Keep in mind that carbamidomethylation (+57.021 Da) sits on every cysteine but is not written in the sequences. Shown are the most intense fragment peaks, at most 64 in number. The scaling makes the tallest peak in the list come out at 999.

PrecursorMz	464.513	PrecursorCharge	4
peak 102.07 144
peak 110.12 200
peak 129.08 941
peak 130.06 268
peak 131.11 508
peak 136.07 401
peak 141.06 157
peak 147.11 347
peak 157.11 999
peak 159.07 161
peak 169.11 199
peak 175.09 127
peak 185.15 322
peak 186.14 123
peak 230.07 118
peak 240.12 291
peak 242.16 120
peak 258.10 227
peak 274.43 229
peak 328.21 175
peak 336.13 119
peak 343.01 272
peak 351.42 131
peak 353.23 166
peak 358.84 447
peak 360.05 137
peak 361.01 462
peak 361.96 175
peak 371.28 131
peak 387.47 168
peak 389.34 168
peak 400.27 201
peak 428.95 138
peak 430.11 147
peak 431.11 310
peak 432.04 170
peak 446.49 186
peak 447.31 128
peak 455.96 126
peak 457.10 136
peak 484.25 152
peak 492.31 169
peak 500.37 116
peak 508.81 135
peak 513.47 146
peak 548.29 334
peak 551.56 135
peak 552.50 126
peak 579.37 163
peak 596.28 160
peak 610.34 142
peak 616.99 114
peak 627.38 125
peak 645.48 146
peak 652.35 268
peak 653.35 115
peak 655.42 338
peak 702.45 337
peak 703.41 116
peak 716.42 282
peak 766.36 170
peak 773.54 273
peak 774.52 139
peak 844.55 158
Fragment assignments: 129.08 y1-H2O, 147.11 y1, 157.11 a2, 185.15 b2, 371.28 y3-H2O, 387.47 y7 2+, 389.34 y3, 627.38 y5-H2O, 645.48 y5, 702.45 y6, 703.41 y6 isotope, 773.54 y7, 774.52 y7 isotope, 844.55 y8
Peptide: AIEQLKEQAAAGKQLEK, probability 0.99
Modifications: none
Explained intensity: 30%
Source protein: Eukaryotic translation initiation factor 2A (Eif2a, Q8BJW6)
Species: Mus musculus

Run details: Source species: Mus musculus. Cleaved with trypsin. Fragment m/z values are accurate only to about 0.5.